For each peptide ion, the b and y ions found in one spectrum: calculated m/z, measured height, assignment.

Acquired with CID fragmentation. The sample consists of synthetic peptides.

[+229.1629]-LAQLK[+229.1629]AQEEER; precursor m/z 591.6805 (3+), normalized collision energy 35
- (175.119,4.0) (y(1))
- (304.162,20.0) (y(2))
- (343.254,4.0) (b(1))
- (414.291,2.0) (b(2))
- (433.204,5.0) (y(3))
- (506.850,17.0) (b(5)^2)
- (542.350,12.0) (b(3))
- (559.804,3.0) (y(7)^2)
- (562.247,1.0) (y(4))
- (606.397,8.0) (b(7)^2)
- (616.346,2.0) (y(8)^2)
- (655.434,3.0) (b(4))
- (670.919,21.0) (b(8)^2)
- (680.375,4.0) (y(9)^2)
- (690.305,2.0) (y(5))
- (715.894,14.0) (y(10)^2)
- (735.440,100.0) (b(9)^2)
- (761.342,4.0) (y(6))
- (799.961,36.0) (b(10)^2)

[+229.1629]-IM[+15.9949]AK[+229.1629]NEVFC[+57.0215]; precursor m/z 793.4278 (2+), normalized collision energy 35
- (326.117,6.0) (y(2))
- (343.254,12.0) (b(1))
- (459.796,5.0) (b(4)^2)
- (490.290,5.0) (b(2))
- (513.268,2.0) (y(6)^2)
- (516.817,3.0) (b(5)^2)
- (548.787,18.0) (y(7)^2)
- (561.327,3.0) (b(3))
- (581.339,47.0) (b(6)^2)
- (622.304,7.0) (y(8)^2)
- (630.873,93.0) (b(7)^2)
- (668.271,2.0) (y(5))
- (704.407,100.0) (b(8)^2)
- (918.585,3.0) (b(4))
- (1025.529,5.0) (y(6))
- (1096.566,6.0) (y(7))
- (1161.670,4.0) (b(6))
- (1243.601,9.0) (y(8))
- (1260.739,5.0) (b(7))
- (1407.807,3.0) (b(8))

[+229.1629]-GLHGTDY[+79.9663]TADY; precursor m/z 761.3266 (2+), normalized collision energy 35
- (182.081,2.0) (y(1))
- (287.192,2.0) (b(1))
- (297.108,14.0) (y(2))
- (348.206,1.0) (b(5)^2)
- (368.145,12.0) (y(3))
- (400.276,5.0) (b(2))
- (405.719,9.0) (b(6)^2)
- (469.193,9.0) (y(4))
- (527.234,6.0) (b(7)^2)
- (537.335,14.0) (b(3))
- (561.692,4.0) (y(9)^2)
- (577.758,12.0) (b(8)^2)
- (594.356,6.0) (b(4))
- (613.276,9.0) (b(9)^2)
- (618.234,8.0) (y(10)^2)
- (670.790,100.0) (b(10)^2)
- (695.404,23.0) (b(5))
- (712.223,62.0) (y(5))
- (810.431,17.0) (b(6))
- (827.250,2.0) (y(6))
- (928.297,2.0) (y(7))
- (985.319,5.0) (y(8))
- (1053.460,16.0) (b(7))
- (1122.378,2.0) (y(9))
- (1154.508,11.0) (b(8))
- (1225.545,14.0) (b(9))
- (1340.572,2.0) (b(10))

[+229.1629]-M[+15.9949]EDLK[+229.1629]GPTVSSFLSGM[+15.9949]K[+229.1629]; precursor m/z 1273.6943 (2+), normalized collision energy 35
- (621.275,20.0) (b(3))
- (963.560,100.0) (y(14)^2)
- (1091.617,40.0) (b(5))
- (1101.581,40.0) (y(8))
- (1200.650,40.0) (y(9))
- (1445.807,20.0) (b(9))
- (1455.771,40.0) (y(12))
- (1926.113,60.0) (y(14))

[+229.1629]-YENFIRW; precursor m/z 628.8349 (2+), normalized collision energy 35
- (205.097,4.0) (y(1))
- (361.198,5.0) (y(2))
- (393.234,14.0) (b(1))
- (474.282,5.0) (y(3))
- (522.276,36.0) (b(2))
- (526.790,100.0) (b(6)^2)
- (621.351,8.0) (y(4))
- (636.319,21.0) (b(3))
- (735.394,36.0) (y(5))
- (783.387,62.0) (b(4))
- (864.436,24.0) (y(6))
- (896.472,54.0) (b(5))
- (1052.573,1.0) (b(6))

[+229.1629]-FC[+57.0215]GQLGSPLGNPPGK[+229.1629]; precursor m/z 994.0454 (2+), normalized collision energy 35
- (376.276,5.0) (y(1))
- (377.239,3.0) (b(1))
- (433.297,8.0) (y(2))
- (530.350,16.0) (y(3))
- (537.269,4.0) (b(2))
- (594.291,3.0) (b(3))
- (627.403,100.0) (y(4))
- (722.349,17.0) (b(4))
- (725.914,3.0) (y(13)^2)
- (741.446,6.0) (y(5))
- (798.467,14.0) (y(6))
- (835.433,19.0) (b(5))
- (892.455,13.0) (b(6))
- (911.551,2.0) (y(7))
- (979.487,23.0) (b(7))
- (1008.604,23.0) (y(8))
- (1095.636,5.0) (y(9))
- (1152.657,15.0) (y(10))
- (1189.624,14.0) (b(9))
- (1246.645,8.0) (b(10))
- (1265.741,7.0) (y(11))
- (1360.688,80.0) (b(11))
- (1450.822,3.0) (y(13))
- (1457.741,4.0) (b(12))
- (1610.852,3.0) (y(14))
- (1611.815,4.0) (b(14))

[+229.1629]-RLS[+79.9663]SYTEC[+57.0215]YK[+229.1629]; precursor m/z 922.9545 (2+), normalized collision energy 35
- (376.276,39.0) (y(1))
- (386.271,32.0) (b(1))
- (458.728,2.0) (b(5)^2)
- (465.234,2.0) (y(5)^2)
- (499.355,17.0) (b(2))
- (539.339,19.0) (y(2))
- (546.765,3.0) (y(6)^2)
- (653.789,4.0) (b(8)^2)
- (666.354,2.0) (b(3))
- (673.781,2.0) (y(8)^2)
- (699.370,93.0) (y(3))
- (730.323,4.0) (y(9)^2)
- (735.320,38.0) (b(9)^2)
- (753.386,5.0) (b(4))
- (828.412,83.0) (y(4))
- (929.460,21.0) (y(5))
- (1017.497,4.0) (b(6))
- (1092.523,48.0) (y(6))
- (1146.539,38.0) (b(7))
- (1179.555,100.0) (y(7))
- (1306.570,6.0) (b(8))
- (1346.554,28.0) (y(8))
- (1459.638,15.0) (y(9))
- (1469.633,17.0) (b(9))

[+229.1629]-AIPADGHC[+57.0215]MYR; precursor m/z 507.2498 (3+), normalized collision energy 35
- (175.119,4.0) (y(1))
- (301.207,4.0) (b(1))
- (338.182,4.0) (y(2))
- (383.660,26.0) (y(5)^2)
- (412.171,100.0) (y(6)^2)
- (414.291,32.0) (b(2))
- (446.248,13.0) (b(7)^2)
- (469.223,24.0) (y(3))
- (511.344,1.0) (b(3))
- (526.263,13.0) (b(8)^2)
- (553.729,12.0) (y(9)^2)
- (582.381,12.0) (b(4))
- (591.784,6.0) (b(9)^2)
- (610.271,2.0) (y(10)^2)
- (629.253,71.0) (y(4))
- (673.315,5.0) (b(10)^2)
- (697.408,57.0) (b(5))
- (754.430,29.0) (b(6))
- (766.312,4.0) (y(5))
- (823.334,3.0) (y(6))
- (938.361,3.0) (y(7))

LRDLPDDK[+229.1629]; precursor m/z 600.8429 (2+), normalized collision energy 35
- (249.655,1.0) (b(4)^2)
- (270.192,8.0) (b(2))
- (298.182,2.0) (b(5)^2)
- (352.195,3.0) (y(4)^2)
- (376.276,100.0) (y(1))
- (385.219,25.0) (b(3))
- (408.737,2.0) (y(5)^2)
- (413.209,2.0) (b(7)^2)
- (466.250,4.0) (y(6)^2)
- (491.303,70.0) (y(2))
- (498.303,11.0) (b(4))
- (544.301,11.0) (y(7)^2)
- (595.356,3.0) (b(5))
- (606.330,3.0) (y(3))
- (703.382,50.0) (y(4))
- (710.383,70.0) (b(6))
- (816.466,22.0) (y(5))
- (825.410,73.0) (b(7))
- (931.493,16.0) (y(6))

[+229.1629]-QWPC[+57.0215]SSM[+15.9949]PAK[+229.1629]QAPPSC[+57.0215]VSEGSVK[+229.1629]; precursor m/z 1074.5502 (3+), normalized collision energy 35
- (358.229,10.0) (b(1))
- (376.276,10.0) (y(1))
- (544.308,30.0) (b(2))
- (619.398,20.0) (y(4))
- (688.358,30.0) (y(11)^2)
- (824.423,20.0) (b(10)^2)
- (835.472,20.0) (y(6))
- (888.424,30.0) (b(5))
- (923.971,90.0) (b(12)^2)
- (966.535,10.0) (y(14)^2)
- (1021.024,80.0) (b(14)^2)
- (1050.580,20.0) (y(16)^2)
- (1278.656,20.0) (y(10))
- (1302.126,10.0) (b(19)^2)
- (1339.671,50.0) (y(21)^2)
- (1375.709,100.0) (y(11))
- (1423.687,10.0) (b(22)^2)
- (1432.711,20.0) (y(22)^2)
- (1446.746,20.0) (y(12))
- (1846.934,10.0) (b(12))

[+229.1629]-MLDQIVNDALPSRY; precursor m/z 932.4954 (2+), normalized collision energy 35
- (361.211,11.0) (b(1))
- (411.211,5.0) (y(7)^2)
- (468.233,1.0) (y(8)^2)
- (474.295,9.0) (b(2))
- (517.767,2.0) (y(9)^2)
- (522.267,24.0) (y(4))
- (589.322,74.0) (b(3))
- (635.351,8.0) (y(5))
- (638.338,4.0) (y(11)^2)
- (706.388,100.0) (y(6))
- (717.380,25.0) (b(4))
- (752.394,1.0) (y(13)^2)
- (821.415,7.0) (y(7))
- (830.464,33.0) (b(5))
- (841.958,38.0) (b(13)^2)
- (1034.526,16.0) (y(9))
- (1043.576,8.0) (b(7))
- (1147.611,10.0) (y(10))
- (1158.603,79.0) (b(8))
- (1229.640,16.0) (b(9))
- (1275.669,45.0) (y(11))
- (1342.724,27.0) (b(10))
- (1390.696,12.0) (y(12))
- (1503.780,12.0) (y(13))
- (1526.809,1.0) (b(12))

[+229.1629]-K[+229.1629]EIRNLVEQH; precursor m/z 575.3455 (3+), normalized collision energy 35
- (284.135,1.0) (y(2))
- (358.739,3.0) (b(2)^2)
- (413.178,1.0) (y(3))
- (493.332,2.0) (b(4)^2)
- (504.783,7.0) (y(8)^2)
- (512.246,1.0) (y(4))
- (550.353,5.0) (b(5)^2)
- (569.304,2.0) (y(9)^2)
- (587.428,1.0) (b(1))
- (606.895,6.0) (b(6)^2)
- (656.429,12.0) (b(7)^2)
- (716.471,11.0) (b(2))
- (720.951,61.0) (b(8)^2)
- (739.373,1.0) (y(6))
- (784.980,100.0) (b(9)^2)

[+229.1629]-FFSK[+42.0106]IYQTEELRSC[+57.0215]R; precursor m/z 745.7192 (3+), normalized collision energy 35
- (289.645,3.0) (y(4)^2)
- (335.150,4.0) (y(2))
- (346.187,31.0) (y(5)^2)
- (377.239,21.0) (b(1))
- (391.226,2.0) (b(4)^2)
- (410.708,23.0) (y(6)^2)
- (422.182,26.0) (y(3))
- (447.768,5.0) (b(5)^2)
- (475.230,4.0) (y(7)^2)
- (524.307,14.0) (b(2))
- (525.753,9.0) (y(8)^2)
- (529.300,3.0) (b(6)^2)
- (578.283,2.0) (y(4))
- (589.783,6.0) (y(9)^2)
- (593.329,3.0) (b(7)^2)
- (611.339,16.0) (b(3))
- (643.853,6.0) (b(8)^2)
- (671.314,13.0) (y(10)^2)
- (691.367,6.0) (y(5))
- (708.374,4.0) (b(9)^2)
- (727.856,17.0) (y(11)^2)
- (772.895,2.0) (b(10)^2)
- (781.445,71.0) (b(4))
- (812.909,10.0) (y(12)^2)
- (820.409,6.0) (y(6))
- (829.437,4.0) (b(11)^2)
- (856.425,33.0) (y(13)^2)
- (894.529,100.0) (b(5))
- (907.488,37.0) (b(12)^2)
- (929.959,83.0) (y(14)^2)
- (949.452,4.0) (y(7))
- (951.004,7.0) (b(13)^2)
- (1031.019,41.0) (b(14)^2)
- (1050.500,5.0) (y(8))
- (1057.592,24.0) (b(6))
- (1178.558,2.0) (y(9))
- (1185.651,12.0) (b(7))
- (1286.698,2.0) (b(8))
- (1341.622,2.0) (y(10))
- (1415.741,6.0) (b(9))
- (1544.783,9.0) (b(10))
- (1657.867,1.0) (b(11))

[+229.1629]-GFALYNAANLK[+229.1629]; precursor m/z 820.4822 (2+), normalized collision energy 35
- (287.192,11.0) (b(1))
- (376.276,44.0) (y(1))
- (434.260,43.0) (b(2))
- (489.360,30.0) (y(2))
- (505.297,80.0) (b(3))
- (603.403,43.0) (y(3))
- (618.381,91.0) (b(4))
- (674.440,49.0) (y(4))
- (745.477,43.0) (y(5))
- (781.445,60.0) (b(5))
- (859.520,74.0) (y(6))
- (895.488,59.0) (b(6))
- (966.525,49.0) (b(7))
- (1022.583,100.0) (y(7))
- (1037.562,36.0) (b(8))
- (1135.667,47.0) (y(8))
- (1151.605,42.0) (b(9))
- (1206.704,36.0) (y(9))
- (1264.689,38.0) (b(10))
- (1353.773,11.0) (y(10))